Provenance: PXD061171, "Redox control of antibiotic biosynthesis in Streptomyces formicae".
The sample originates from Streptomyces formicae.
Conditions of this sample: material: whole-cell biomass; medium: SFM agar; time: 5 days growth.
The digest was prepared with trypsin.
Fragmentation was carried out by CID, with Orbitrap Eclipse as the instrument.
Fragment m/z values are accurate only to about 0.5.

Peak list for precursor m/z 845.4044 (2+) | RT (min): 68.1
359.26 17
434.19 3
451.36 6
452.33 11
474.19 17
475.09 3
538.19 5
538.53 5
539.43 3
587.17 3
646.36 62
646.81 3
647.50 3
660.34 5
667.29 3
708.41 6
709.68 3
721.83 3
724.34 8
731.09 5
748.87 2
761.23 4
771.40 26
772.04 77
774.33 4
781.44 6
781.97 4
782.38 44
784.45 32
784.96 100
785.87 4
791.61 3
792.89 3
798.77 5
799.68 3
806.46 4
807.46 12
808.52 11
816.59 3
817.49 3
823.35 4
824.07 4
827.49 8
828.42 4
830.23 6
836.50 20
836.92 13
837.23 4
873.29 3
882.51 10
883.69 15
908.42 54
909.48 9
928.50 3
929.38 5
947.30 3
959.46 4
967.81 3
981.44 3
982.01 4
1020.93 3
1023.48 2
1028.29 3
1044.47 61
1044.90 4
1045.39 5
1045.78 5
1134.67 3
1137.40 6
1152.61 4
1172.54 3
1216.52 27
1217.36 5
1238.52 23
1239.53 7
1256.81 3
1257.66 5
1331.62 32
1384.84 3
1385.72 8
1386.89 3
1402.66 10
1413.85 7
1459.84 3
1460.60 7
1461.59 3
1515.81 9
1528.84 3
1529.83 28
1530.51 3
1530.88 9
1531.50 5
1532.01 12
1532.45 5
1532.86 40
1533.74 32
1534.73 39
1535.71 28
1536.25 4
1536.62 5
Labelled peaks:
  359.26 y3
  452.33 b1
  474.19 y4
  475.09 y4 isotope
  646.36 y6
  667.29 b3
  782.38 b4
  836.50 parent-H2O++
  908.42 y8
  909.48 y8 isotope
  929.38 b5
  1023.48 y9
  1044.47 b6
  1137.40 y10
  1216.52 b8
  1217.36 b8 isotope
  1238.52 y11
  1239.53 y11 isotope
  1331.62 b9
  1385.72 b10-NH3
  1386.89 b10-NH3 isotope
  1402.66 b10
  1515.81 b11
Top hit: [TMTpro]-FTNDFDGDDALR
Match probability: 99%
Mods: a TMTpro tag on the N-terminus | Formula: C67[13C]7H109N17[15N]2O26 | Matched intensity: 37% | Source protein: Activator of Hsp90 ATPase homologue 1/2-like C-terminal domain-containing protein (KY5_4593, A0A291QD42) | Protein positions: 112-123 | Species: Streptomyces formicae | Precursor neutral mass: 1688.794 Da | Order not shown by the fragments: G7-D8